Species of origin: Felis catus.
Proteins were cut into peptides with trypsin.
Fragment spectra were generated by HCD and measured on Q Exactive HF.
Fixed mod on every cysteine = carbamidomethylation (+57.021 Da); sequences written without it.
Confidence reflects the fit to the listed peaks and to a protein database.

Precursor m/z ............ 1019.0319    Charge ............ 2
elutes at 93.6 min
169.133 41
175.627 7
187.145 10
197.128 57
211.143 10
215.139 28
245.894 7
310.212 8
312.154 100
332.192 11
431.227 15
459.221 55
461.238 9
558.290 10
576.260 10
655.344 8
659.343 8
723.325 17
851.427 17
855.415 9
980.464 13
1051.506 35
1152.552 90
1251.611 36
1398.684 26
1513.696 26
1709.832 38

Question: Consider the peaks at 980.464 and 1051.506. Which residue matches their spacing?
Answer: The separation is 71.042, consistent with alanine (A) at residue mass 71.037.

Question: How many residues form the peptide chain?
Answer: 18 residues.

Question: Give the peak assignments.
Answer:
- 332.19: y3+
- 461.24: y4+
- 576.26: y5+
- 723.33: y6+
- 851.43: y7+
- 980.46: y8+
- 1051.51: y9+
- 1152.55: y10+
- 1251.61: y11+
- 1398.68: y12+
- 1513.70: y13+
- 1709.83: y15+
- 855.42: y15++
- 215.14: b2+
- 197.13: b2-H2O+
- 310.21: b3-H2O+
- 187.15: a2+
- 211.14: int LP
- 312.15: int PVD
- 459.22: int PVDF
- 558.29: int PVDFV

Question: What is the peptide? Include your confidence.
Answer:
1) ITLPVDFVTAEKFDENAK [99%]

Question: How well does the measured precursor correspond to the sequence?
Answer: Calc. m/z 1019.0306, error +1.3 ppm.

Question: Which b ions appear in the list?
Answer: b2.